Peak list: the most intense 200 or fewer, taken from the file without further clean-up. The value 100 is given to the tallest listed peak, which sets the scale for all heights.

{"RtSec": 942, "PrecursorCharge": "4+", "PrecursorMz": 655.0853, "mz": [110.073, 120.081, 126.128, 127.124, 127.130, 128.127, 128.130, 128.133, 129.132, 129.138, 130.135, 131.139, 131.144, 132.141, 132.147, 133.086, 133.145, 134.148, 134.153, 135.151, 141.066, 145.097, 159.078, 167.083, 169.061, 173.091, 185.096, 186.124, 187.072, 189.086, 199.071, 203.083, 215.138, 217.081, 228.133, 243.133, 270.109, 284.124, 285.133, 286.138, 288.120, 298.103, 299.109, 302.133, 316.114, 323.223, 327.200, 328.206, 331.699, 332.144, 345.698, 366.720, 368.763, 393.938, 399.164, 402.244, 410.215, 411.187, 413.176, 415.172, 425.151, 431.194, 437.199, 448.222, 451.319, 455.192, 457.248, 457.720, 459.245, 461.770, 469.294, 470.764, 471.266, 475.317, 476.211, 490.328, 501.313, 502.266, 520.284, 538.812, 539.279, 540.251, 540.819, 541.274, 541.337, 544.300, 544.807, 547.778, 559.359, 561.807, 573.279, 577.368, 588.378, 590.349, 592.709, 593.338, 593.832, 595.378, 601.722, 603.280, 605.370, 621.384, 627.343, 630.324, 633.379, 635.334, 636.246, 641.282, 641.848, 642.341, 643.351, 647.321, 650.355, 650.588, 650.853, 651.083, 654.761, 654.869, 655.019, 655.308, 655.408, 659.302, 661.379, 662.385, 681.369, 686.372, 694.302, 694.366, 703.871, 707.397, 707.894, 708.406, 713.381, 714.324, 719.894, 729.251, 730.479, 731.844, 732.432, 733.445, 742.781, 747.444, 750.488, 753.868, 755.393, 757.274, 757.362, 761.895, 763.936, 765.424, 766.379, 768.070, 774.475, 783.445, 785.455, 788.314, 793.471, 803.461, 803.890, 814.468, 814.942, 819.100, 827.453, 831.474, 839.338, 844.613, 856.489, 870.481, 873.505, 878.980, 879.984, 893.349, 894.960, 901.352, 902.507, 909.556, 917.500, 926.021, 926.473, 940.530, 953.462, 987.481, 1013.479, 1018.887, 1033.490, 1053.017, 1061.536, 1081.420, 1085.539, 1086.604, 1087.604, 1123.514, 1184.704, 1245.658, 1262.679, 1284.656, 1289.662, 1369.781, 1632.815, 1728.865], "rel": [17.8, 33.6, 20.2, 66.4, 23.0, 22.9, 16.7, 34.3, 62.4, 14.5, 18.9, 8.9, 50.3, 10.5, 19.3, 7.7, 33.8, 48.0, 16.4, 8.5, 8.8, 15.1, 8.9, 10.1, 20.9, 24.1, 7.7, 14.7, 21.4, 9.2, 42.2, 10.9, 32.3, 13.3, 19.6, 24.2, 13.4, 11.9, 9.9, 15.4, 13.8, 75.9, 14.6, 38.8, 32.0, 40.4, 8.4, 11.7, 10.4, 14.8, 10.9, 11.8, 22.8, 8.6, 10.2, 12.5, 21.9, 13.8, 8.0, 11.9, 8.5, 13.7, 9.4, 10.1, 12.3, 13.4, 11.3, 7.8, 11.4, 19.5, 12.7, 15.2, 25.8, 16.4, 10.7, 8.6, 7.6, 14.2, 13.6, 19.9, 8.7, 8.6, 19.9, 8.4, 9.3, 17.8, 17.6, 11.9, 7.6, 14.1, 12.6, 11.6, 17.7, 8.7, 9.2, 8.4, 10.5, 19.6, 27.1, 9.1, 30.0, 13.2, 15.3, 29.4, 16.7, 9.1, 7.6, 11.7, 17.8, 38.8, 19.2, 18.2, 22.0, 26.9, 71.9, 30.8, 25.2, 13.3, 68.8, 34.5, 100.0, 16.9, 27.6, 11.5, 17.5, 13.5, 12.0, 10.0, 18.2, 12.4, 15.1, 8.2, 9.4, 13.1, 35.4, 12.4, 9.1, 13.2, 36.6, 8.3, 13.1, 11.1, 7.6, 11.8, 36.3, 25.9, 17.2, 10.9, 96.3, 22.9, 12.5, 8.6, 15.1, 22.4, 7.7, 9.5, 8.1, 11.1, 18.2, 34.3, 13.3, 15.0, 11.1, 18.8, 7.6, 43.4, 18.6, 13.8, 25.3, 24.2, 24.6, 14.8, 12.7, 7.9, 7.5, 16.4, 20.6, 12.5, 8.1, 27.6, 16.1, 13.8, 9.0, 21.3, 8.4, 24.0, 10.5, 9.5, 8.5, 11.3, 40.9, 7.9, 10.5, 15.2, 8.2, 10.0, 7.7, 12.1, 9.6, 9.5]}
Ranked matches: {"[Acetyl]-GSELETAMETLINVFHAHSGK[TMTpro]": "99%"}
Theoretical neutral mass: 2616.3178 Da
Organism: Homo sapiens
Peaks accounted for:
- 110.073: imm. H
- 120.081: imm. F
- 126.128: tag reporter
- 127.124: tag reporter
- 127.130: tag reporter
- 128.127: tag reporter
- 128.130: tag reporter
- 128.133: tag reporter
- 129.132: tag reporter
- 129.138: tag reporter
- 130.135: tag reporter
- 131.139: tag reporter
- 131.144: tag reporter
- 132.141: tag reporter
- 132.147: tag reporter
- 133.145: tag reporter
- 134.148: tag reporter
- 134.153: tag reporter
- 135.151: tag reporter
- 159.078: a2+
- 169.061: b2-H2O+
- 187.072: b2+
- 284.124: internal ETA-H2O
- 288.120: a3+
- 298.103: b3-H2O+
- 299.109: b3-H2O+ iso1
- 302.133: internal ETA
- 316.114: b3+
- 327.200: internal INV
- 366.720: y4++
- 402.244: y5++
- 411.187: b4-H2O+
- 451.319: y1+
- 461.770: y6-H2O++
- 470.764: y6++
- 490.328: y2-H2O+
- 544.300: y7++
- 544.807: y7++ iso1
- 577.368: y3-H2O+
- 593.832: y8++
- 595.378: y3+
- 630.324: y20++++
- 641.282: b6-H2O+
- 641.848: y9-H2O++
- 642.341: y9-NH3++
- 650.588: p-H2O++++
- 650.853: y9++
- 707.397: y10++
- 707.894: y10++ iso1
- 732.432: y4+
- 763.936: y11++
- 768.070: y18+++
- 785.455: y5-H2O+
- 803.461: y5+
- 814.468: y12++
- 870.481: y13-NH3++
- 878.980: y13++
- 940.530: y6+
- 1087.604: y7+

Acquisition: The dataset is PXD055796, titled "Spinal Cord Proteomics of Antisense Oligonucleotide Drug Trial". Organism of origin: Homo sapiens. The proteins had been digested by trypsin. Acquisition: HCD on Orbitrap Astral.